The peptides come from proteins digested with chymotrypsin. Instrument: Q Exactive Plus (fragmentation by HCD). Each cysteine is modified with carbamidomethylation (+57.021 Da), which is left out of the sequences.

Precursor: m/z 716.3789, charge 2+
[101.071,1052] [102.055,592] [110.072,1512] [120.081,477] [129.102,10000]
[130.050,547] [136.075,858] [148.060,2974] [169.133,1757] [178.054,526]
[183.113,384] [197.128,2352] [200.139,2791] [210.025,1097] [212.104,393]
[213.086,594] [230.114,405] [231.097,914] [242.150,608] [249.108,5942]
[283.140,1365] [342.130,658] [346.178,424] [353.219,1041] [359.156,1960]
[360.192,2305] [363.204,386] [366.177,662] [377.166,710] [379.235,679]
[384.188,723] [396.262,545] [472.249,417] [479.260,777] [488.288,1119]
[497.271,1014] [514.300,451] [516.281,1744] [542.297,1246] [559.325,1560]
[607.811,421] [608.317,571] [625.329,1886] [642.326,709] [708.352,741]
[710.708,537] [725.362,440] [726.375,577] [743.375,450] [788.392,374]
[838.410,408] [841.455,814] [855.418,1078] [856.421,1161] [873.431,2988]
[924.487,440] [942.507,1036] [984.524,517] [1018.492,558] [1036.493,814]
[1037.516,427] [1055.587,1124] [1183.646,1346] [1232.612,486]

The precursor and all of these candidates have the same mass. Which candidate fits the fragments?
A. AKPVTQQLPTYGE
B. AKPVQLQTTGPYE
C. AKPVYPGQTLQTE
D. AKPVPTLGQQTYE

Candidate C: AKPVYPGQTLQTE. Matched b and y ions: 5 for A, 5 for B, 13 for C and 6 for D.

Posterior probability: 99%
Peak annotations: 101.071 Imm-Q; 102.055 Imm-E; 130.050 y1-H2O; 136.075 Imm-Y; 148.060 y1; 169.133 internal-PV-CO; 183.113 b2-NH3; 197.128 internal-PV; 200.139 b2; 212.104 internal-QT-H2O; 230.114 internal-QT; 231.097 y2-H2O; 242.150 internal-LQ; 249.108 y2; 283.140 internal-PGQ; 359.156 y3-H2O; 360.192 internal-PVY; 377.166 y3; 379.235 b4-NH3; 384.188 internal-PGQT; 396.262 b4; 488.288 internal-KPVY; 497.271 internal-PGQTL; 542.297 b5-NH3; 559.325 b5; 625.329 internal-PGQTLQ; 642.326 internal-PVYPGQ; 841.455 b8; 855.418 y8-H2O; 856.421 y8-H2O isotope; 873.431 y8; 924.487 b9-H2O; 942.507 b9; 1018.492 y9-H2O; 1036.493 y9; 1055.587 b10; 1183.646 b11; 1232.612 y11